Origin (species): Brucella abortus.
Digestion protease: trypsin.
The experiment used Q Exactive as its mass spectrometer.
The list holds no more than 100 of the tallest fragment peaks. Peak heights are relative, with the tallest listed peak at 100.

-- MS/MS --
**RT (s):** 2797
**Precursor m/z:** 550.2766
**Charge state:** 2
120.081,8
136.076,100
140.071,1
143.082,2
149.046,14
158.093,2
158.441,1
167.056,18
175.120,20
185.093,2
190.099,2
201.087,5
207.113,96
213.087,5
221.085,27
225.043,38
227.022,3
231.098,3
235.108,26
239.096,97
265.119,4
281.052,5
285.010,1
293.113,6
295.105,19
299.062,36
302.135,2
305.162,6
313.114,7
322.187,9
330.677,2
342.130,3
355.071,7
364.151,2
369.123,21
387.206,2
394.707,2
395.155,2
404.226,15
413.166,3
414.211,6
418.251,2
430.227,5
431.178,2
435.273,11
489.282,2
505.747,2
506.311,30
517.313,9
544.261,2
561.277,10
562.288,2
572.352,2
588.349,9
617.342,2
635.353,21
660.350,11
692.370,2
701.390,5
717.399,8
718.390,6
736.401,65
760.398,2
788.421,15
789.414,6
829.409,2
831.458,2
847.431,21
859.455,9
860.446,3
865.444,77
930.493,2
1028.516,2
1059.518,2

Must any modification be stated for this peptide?
No, there is none to report.

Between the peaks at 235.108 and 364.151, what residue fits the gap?
Gap: 129.043 | Match: glutamate (E) | Residue mass: 129.043

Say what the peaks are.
[(175.120, "y1 +R"), (322.187, "y2 +F"), (435.273, "y3 +L"), (506.311, "y4 +A"), (635.353, "y5 +E"), (736.401, "y6 +T"), (865.444, "y7 +E"), (1028.516, "y8 +Y"), (235.108, "b2 +AY"), (364.151, "b3 +E"), (158.093, "y1-NH3"), (305.162, "y2-NH3"), (418.251, "y3-NH3"), (489.282, "y4-NH3"), (617.342, "y5-H2O"), (718.390, "y6-H2O"), (847.431, "y7-H2O"), (207.113, "a2"), (201.087, "int EA"), (213.087, "int ET-H2O"), (231.098, "int ET"), (265.119, "int YE-CO"), (293.113, "int YE"), (302.135, "int TEA"), (431.178, "int ETEA"), (120.081, "imm(F)"), (136.076, "imm(Y)")]

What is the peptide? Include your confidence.
AYETEALFR
Posterior probability: 99%
Next best: none in contention